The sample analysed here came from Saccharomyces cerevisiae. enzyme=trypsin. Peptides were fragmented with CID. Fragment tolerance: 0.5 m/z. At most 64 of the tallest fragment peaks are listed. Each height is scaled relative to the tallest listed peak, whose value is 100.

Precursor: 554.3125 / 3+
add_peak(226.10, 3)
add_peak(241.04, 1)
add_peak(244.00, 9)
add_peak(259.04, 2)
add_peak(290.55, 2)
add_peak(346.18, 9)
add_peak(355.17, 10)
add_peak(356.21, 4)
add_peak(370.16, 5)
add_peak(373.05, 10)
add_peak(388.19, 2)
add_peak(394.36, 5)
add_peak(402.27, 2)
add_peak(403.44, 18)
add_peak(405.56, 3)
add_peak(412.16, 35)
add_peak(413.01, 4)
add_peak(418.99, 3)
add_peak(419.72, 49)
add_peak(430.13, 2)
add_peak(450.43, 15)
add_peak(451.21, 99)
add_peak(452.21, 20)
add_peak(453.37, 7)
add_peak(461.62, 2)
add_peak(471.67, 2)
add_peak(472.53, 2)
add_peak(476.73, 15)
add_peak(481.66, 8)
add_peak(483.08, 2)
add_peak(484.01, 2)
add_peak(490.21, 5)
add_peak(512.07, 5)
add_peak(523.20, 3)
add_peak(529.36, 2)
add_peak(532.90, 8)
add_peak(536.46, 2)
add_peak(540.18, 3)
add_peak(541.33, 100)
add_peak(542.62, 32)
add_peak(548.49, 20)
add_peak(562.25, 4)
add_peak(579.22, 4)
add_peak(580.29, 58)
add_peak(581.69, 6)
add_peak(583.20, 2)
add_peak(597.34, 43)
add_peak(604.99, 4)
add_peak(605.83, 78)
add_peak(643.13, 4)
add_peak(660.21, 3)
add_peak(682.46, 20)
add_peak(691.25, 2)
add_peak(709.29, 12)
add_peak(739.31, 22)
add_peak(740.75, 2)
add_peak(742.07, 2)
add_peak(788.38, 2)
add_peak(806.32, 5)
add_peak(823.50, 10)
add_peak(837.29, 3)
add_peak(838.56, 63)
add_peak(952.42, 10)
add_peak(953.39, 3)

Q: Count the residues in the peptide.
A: 9 residues.

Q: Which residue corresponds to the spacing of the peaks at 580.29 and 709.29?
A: That is a gap of 129.00, so it matches glutamate (E) (residue mass 129.04).

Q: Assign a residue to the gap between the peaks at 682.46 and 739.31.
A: The spacing comes out at 56.85. That corresponds to glycine (G), residue mass 57.02.

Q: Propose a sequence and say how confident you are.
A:
#1 (itraq8)-FVMGVNEEK(itraq8) | very strong

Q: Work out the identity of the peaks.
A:
y(1)^2: 226.10
y(3)^2: 355.17
b(4)^2: 370.16
y(4)^2: 412.16
b(5)^2: 419.72
y(1): 451.21
y(5)^2: 461.62
b(6)^2: 476.73
y(6)^2: 490.21
a(2): 523.20
b(7)^2: 541.33
parent-H2O^3: 548.49
y(2)-H2O: 562.25
y(2): 580.29
b(8)^2 or y(8)^2: 605.83
b(3): 682.46
y(3)-H2O: 691.25
y(3): 709.29
b(4): 739.31
y(4)-NH3: 806.32
y(4): 823.50
b(5): 838.56
b(6): 952.42
b(6) isotope: 953.39

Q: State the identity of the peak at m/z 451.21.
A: m/z 451.21 is assigned as y(1), that is, the last residue (K), charge 1+.